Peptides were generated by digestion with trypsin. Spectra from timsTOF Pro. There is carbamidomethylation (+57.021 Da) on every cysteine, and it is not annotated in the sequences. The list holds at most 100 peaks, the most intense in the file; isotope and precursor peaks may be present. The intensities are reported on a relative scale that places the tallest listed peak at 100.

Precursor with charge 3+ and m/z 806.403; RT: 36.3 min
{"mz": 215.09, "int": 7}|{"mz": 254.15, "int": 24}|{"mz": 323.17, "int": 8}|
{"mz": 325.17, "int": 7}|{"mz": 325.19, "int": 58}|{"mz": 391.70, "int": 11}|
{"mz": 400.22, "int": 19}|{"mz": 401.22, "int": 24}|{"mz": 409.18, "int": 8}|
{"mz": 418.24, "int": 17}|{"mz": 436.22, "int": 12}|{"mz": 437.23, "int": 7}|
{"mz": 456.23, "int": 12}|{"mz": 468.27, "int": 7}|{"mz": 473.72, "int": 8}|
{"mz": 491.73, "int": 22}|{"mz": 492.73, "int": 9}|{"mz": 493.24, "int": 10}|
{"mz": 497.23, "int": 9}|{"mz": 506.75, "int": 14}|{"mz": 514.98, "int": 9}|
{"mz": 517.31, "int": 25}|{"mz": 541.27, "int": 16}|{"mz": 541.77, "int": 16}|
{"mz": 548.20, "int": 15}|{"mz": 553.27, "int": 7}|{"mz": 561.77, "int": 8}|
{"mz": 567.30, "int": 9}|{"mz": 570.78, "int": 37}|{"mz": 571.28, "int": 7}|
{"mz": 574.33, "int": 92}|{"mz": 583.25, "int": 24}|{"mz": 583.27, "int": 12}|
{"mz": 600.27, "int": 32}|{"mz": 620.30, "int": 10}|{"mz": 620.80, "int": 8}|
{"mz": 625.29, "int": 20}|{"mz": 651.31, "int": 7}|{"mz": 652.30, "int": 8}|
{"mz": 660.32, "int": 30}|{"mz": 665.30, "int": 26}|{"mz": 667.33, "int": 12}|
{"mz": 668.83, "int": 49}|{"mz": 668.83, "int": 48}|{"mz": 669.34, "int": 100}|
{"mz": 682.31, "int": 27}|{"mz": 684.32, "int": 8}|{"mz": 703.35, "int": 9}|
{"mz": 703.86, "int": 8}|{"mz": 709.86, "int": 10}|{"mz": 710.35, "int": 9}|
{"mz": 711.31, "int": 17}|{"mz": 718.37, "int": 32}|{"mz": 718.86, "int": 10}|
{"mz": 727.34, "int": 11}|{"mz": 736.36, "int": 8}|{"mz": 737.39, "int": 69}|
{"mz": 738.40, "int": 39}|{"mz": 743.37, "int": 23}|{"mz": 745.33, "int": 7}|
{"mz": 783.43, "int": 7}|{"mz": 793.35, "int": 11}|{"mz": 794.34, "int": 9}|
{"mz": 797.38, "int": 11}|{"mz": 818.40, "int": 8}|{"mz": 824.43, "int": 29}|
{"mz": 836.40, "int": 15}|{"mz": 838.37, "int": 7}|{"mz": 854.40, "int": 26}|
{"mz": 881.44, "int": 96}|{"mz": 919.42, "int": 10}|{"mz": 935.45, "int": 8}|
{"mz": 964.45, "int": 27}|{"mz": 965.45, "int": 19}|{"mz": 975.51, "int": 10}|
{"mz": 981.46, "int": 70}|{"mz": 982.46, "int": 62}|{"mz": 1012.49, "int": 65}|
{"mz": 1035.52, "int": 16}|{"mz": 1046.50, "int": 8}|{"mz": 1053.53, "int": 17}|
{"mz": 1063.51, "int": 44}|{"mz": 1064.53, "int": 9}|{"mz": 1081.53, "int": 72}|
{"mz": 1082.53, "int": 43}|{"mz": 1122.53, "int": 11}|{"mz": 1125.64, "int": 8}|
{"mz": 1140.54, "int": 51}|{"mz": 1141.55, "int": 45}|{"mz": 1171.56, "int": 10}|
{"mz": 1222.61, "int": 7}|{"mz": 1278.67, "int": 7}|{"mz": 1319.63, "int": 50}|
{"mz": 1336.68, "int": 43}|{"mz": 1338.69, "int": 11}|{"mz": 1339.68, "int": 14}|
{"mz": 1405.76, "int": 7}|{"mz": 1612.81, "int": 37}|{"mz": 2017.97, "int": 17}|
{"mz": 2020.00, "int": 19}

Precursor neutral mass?
Mass (neutral) 2416.187 Da, computed as (m/z − 1.00728) × 3.

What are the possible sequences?
ATVQGPDGQQVPVQMGSYGVGVSR
Certainty: secure, 99%

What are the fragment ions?
254.15 [b3-H2O+], 325.19 [int(QVP)], 400.22 [b4+], 401.22 [y4-NH3+], 418.24 [y4+], 456.23 [int(PVQM)], 506.75 [y10++], 517.31 [y5+], 561.77 [y11-H2O++], 570.78 [y11++], 571.28 [y11++ isotope], 574.33 [y6+], 620.30 [y12++], 620.80 [y12++ isotope], 625.29 [int(PDGQQV)], 651.31 [b7-H2O+], 652.30 [b7-NH3+], 660.32 [y13-NH3++], 668.83 [y13++], 709.86 [y14-NH3++], 718.37 [y14++], 737.39 [y7+], 738.40 [y7+ isotope], 824.43 [y8+], 836.40 [b9-H2O+], 854.40 [b9+], 881.44 [y9+], 964.45 [b10-H2O+], 965.45 [b10-H2O+ isotope], 1012.49 [y10+], 1053.53 [a11+], 1063.51 [b11-H2O+], 1064.53 [y21-H2O++], 1081.53 [b11+], 1082.53 [b11+ isotope], 1122.53 [y11-H2O+], 1140.54 [y11+], 1141.55 [y11+ isotope], 1222.61 [y12-NH3+], 1319.63 [y13-NH3+], 1336.68 [y13+], 2017.97 [y20+]

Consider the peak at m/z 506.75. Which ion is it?
That peak, m/z 506.75, is y10++: the last 10 residues (MGSYGVGVSR), charge 2+.

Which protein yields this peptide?
Proline--tRNA ligase (proS, B8GWT1), residues 299 to 322.